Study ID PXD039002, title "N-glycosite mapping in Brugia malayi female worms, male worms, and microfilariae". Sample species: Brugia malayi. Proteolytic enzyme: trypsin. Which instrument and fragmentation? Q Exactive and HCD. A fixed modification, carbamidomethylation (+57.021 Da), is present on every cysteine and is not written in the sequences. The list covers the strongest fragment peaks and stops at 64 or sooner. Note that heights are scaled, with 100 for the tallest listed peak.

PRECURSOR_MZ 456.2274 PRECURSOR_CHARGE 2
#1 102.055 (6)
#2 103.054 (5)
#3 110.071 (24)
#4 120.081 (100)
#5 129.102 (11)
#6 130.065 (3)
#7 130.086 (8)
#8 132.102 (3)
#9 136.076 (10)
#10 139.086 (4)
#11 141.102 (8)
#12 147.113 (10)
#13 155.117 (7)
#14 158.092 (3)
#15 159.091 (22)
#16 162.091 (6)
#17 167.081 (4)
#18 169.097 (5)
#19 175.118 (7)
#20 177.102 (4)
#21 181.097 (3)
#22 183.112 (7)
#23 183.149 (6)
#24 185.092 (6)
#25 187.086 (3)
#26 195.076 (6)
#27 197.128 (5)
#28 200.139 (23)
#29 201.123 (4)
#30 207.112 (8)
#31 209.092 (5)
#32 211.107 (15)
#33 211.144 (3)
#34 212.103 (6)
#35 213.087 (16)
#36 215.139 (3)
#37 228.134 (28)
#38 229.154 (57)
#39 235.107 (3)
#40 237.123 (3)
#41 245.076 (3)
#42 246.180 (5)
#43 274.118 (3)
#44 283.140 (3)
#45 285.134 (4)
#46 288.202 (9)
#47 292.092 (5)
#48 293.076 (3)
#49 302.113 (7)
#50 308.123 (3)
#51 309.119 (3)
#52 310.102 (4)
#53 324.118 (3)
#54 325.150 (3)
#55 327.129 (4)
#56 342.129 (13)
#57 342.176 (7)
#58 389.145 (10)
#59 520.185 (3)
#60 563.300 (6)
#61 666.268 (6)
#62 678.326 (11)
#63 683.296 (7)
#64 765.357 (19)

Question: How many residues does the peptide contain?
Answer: Its length is 8 residues.

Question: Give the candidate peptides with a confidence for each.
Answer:
#1 NLNPDEPL, probability 0.90

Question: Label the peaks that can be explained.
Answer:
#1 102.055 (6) Imm-E
#2 103.054 (5) n/a
#3 110.071 (24) n/a
#4 120.081 (100) n/a
#5 129.102 (11) n/a
#6 130.065 (3) n/a
#7 130.086 (8) n/a
#8 132.102 (3) y1
#9 136.076 (10) n/a
#10 139.086 (4) n/a
#11 141.102 (8) n/a
#12 147.113 (10) n/a
#13 155.117 (7) n/a
#14 158.092 (3) n/a
#15 159.091 (22) n/a
#16 162.091 (6) n/a
#17 167.081 (4) n/a
#18 169.097 (5) n/a
#19 175.118 (7) n/a
#20 177.102 (4) n/a
#21 181.097 (3) n/a
#22 183.112 (7) n/a
#23 183.149 (6) n/a
#24 185.092 (6) n/a
#25 187.086 (3) n/a
#26 195.076 (6) n/a
#27 197.128 (5) n/a
#28 200.139 (23) a2
#29 201.123 (4) n/a
#30 207.112 (8) n/a
#31 209.092 (5) n/a
#32 211.107 (15) b2-NH3
#33 211.144 (3) y2-H2O
#34 212.103 (6) n/a
#35 213.087 (16) n/a
#36 215.139 (3) n/a
#37 228.134 (28) b2
#38 229.154 (57) y2
#39 235.107 (3) n/a
#40 237.123 (3) n/a
#41 245.076 (3) n/a
#42 246.180 (5) n/a
#43 274.118 (3) n/a
#44 283.140 (3) n/a
#45 285.134 (4) n/a
#46 288.202 (9) n/a
#47 292.092 (5) n/a
#48 293.076 (3) n/a
#49 302.113 (7) n/a
#50 308.123 (3) n/a
#51 309.119 (3) n/a
#52 310.102 (4) n/a
#53 324.118 (3) PDE-H2O internal
#54 325.150 (3) b3-NH3
#55 327.129 (4) NPD internal
#56 342.129 (13) PDE internal
#57 342.176 (7) b3
#58 389.145 (10) n/a
#59 520.185 (3) n/a
#60 563.300 (6) n/a
#61 666.268 (6) b6-NH3
#62 678.326 (11) n/a
#63 683.296 (7) b6
#64 765.357 (19) n/a

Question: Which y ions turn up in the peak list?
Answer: y1 and y2.

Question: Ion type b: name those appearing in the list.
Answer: b2, b3 and b6.

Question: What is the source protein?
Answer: Bm9133 (Bm9133, A0A0J9XLH0), residues 225 to 232.

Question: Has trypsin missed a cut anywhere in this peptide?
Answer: It has none.